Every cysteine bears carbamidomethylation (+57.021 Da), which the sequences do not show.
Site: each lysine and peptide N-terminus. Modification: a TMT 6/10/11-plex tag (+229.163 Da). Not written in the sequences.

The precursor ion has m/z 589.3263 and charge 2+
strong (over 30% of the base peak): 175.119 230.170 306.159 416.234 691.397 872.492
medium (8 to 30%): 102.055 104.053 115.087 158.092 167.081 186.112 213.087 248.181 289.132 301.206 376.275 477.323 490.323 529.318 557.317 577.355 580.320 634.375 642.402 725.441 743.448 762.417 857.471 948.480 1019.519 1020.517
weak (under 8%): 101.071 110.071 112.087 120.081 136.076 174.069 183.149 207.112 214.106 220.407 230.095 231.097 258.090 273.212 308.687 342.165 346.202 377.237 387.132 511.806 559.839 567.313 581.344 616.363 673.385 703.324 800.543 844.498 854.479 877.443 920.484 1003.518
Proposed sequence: ADLITEMR [0.99]
Modified residues: only the fixed ones
Elemental formula: C47[13C]4H89N12[15N]O16S
Monoisotopic mass: 1176.6375 Da
Explained intensity: 55%
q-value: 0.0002
Source protein: corrinoid adenosyltransferase (DQK91_18305, A0A6P1ZF57)
Taxon: Oceanidesulfovibrio marinus
Fragment ions:
102.055  E immonium
104.053  M immonium
112.087  R-NH3 immonium
158.092  y1-NH3
175.119  y1
213.087  TE-H2O internal
230.170  cleaved tag
231.097  TE internal
273.212  a1
289.132  y2-NH3
301.206  b1
306.159  y2
416.234  b2
529.318  b3
580.320  p-H2O++
642.402  b4
725.441  b5-H2O
743.448  b5
762.417  y6
844.498  a6
854.479  b6-H2O
872.492  b6
877.443  y7

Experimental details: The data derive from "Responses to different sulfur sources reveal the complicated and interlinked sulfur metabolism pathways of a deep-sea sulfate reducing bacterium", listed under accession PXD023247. Taxon: Oceanidesulfovibrio marinus. The protein sample was treated with trypsin for digestion. Fragmentation: HCD; instrument: Q Exactive Plus.